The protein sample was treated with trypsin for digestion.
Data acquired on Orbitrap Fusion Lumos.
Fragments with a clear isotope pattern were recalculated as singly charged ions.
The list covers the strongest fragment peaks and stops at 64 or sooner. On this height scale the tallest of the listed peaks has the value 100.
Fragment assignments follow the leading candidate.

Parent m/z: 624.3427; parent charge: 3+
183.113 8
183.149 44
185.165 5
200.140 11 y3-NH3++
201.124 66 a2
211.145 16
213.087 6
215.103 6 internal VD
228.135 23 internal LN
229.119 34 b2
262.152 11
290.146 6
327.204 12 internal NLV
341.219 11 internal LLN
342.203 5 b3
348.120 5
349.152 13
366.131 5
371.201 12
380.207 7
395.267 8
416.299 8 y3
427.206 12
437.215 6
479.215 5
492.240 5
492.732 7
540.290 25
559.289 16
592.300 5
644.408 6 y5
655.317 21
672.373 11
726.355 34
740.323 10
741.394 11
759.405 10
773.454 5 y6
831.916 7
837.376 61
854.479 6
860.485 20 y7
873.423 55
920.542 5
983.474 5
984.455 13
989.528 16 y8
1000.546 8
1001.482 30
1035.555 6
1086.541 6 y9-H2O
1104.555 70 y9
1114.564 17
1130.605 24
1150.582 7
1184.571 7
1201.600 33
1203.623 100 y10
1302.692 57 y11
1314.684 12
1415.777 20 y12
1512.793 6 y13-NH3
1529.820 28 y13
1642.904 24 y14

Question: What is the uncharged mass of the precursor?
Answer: 1870.006 Da, calculated as (m/z − 1.00728) × 3.

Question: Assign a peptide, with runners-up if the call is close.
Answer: DLLNLVVDESEIDKLR (confident)

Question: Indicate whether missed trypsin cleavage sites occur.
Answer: 1, C-terminal to K14.

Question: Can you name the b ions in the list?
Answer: b2 and b3.

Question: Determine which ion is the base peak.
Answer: m/z 1203.623 is y10: the last 10 residues (VDESEIDKLR), charge 1+.

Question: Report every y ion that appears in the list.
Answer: y3, y5, y6, y7, y8, y9, y10, y11, y12, y13 and y14.